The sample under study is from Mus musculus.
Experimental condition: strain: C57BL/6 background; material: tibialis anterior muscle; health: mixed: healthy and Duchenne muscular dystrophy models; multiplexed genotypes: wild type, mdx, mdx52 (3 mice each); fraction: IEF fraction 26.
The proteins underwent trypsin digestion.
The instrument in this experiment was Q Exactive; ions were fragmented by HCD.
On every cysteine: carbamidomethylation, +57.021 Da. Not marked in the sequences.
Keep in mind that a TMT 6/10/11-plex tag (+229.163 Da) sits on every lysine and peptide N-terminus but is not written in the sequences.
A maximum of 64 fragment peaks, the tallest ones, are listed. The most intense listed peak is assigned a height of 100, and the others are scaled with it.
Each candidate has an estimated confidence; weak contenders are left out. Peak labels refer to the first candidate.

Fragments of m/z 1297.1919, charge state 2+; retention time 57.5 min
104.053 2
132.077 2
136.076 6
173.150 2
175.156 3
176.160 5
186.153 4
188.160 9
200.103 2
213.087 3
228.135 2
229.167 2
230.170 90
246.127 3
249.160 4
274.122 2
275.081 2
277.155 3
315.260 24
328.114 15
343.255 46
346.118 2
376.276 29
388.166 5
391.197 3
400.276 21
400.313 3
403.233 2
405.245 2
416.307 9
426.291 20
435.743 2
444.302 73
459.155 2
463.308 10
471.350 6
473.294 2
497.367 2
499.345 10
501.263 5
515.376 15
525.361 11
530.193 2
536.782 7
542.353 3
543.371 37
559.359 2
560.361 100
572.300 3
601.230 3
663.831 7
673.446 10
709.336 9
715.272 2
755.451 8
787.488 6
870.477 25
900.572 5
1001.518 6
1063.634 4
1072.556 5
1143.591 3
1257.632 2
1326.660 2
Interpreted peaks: 376.276: y1 | 463.308: y2 | 560.361: y3 | 673.446: y4 | 787.488: y5 | 900.572: y6 | 1063.634: y7 | 343.255: b1 | 444.302: b2 | 543.371: b3 | 755.451: b5 | 870.477: b6 | 1001.518: b7 | 1072.556: b8 | 1143.591: b9 | 1257.632: b10 | 542.353: y3-H2O | 426.291: b2-H2O | 525.361: b3-H2O | 315.260: a1 | 416.307: a2 | 515.376: a3 | 213.087: int(PD) | 228.135: int(LN) | 246.127: int(CI-CO) | 249.160: int(IY-CO) | 274.122: int(CI) | 275.081: int(NC) | 277.155: int(IY) | 328.114: int(PDD) | 346.118: int(ANC) | 388.166: int(NCI) | 391.197: int(YLN) | 459.155: int(PDDM) | 530.193: int(PDDMA) | 601.230: int(PDDMAA) | 104.053: immonium M | 136.076: immonium Y | 230.170: tag ion
Candidate peptides:
1. LTVPDDMAANCIYLNIPSK - 0.99
Modifications: only the fixed ones; Formula: C109[13C]8H191N25[15N]2O34S2; Share of listed intensity explained: 84%; Bonds covered: 16 of 18; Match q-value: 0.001; Protein match: N(G),N(G)-dimethylarginine dimethylaminohydrolase 1 (Ddah1, Q9CWS0); Neutral mass: 2592.369 Da